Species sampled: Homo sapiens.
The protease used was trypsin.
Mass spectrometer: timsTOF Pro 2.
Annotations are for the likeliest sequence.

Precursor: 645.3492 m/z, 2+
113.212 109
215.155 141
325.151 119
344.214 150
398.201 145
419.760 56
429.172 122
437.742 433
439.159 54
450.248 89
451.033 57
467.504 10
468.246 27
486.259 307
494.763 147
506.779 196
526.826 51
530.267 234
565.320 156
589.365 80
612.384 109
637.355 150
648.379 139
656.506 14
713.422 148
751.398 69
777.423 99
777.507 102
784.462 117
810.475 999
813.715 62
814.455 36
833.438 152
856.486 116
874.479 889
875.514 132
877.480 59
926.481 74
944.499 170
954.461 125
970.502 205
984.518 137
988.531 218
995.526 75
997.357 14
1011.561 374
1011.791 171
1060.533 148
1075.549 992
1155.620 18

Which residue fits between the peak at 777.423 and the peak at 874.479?
The gap equals 97.056 and corresponds to proline (P), which has a residue mass of 97.053.

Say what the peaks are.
{"y3+": 450.248, "y5+": 648.379, "y6+": 777.423, "y7+": 874.479, "y7++": 437.742, "y8+": 988.531, "y8++": 494.763, "y9+": 1075.549, "y6-CH4SO+": 713.422, "y7-CH4SO+": 810.475, "y8-H2O+": 970.502, "b4-H2O+": 398.201}

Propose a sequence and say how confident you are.
TISNPEVVM(ox)KR
Probability correct: 0.99

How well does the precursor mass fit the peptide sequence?
Compared with the calculated m/z (645.3477), the error amounts to +2.3 ppm.

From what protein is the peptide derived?
Afadin (AFDN, P55196), residues 214 to 224.